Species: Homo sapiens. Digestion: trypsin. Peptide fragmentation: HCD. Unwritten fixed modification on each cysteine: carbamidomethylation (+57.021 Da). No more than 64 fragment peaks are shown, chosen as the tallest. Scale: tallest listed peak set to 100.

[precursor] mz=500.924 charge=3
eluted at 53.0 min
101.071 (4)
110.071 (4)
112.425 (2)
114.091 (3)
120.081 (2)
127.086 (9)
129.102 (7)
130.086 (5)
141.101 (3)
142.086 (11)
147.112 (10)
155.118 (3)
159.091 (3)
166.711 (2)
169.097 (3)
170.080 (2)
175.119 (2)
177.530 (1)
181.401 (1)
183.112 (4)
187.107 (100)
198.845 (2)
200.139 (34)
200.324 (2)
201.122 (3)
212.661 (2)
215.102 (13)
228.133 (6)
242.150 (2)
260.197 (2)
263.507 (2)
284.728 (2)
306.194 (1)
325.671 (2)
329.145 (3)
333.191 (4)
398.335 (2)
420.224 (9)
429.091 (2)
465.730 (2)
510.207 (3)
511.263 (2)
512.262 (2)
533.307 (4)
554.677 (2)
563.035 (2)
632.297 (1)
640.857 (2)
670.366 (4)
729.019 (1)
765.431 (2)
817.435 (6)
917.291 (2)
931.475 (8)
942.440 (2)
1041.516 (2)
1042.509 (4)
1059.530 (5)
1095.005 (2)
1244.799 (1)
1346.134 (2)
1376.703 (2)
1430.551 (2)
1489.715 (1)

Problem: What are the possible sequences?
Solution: N[Deamidated]VNIQNFHISWK - firm, 99%

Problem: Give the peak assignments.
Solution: 101.071 (imm Q), 110.071 (imm H), 120.081 (imm F), 129.102 (y1-H2O), 130.086 (y1-NH3), 147.112 (y1), 159.091 (imm W), 183.112 (IS-H2O internal), 187.107 (a2), 200.139 (NI-CO internal), 201.122 (IS internal), 215.102 (b2), 228.133 (NI internal), 242.150 (IQ internal), 329.145 (b3), 333.191 (y2), 420.224 (y3), 512.262 (NFHI internal), 533.307 (y4), 670.366 (y5), 817.435 (y6), 931.475 (y7), 1041.516 (y8-H2O), 1042.509 (y8-NH3), 1059.530 (y8)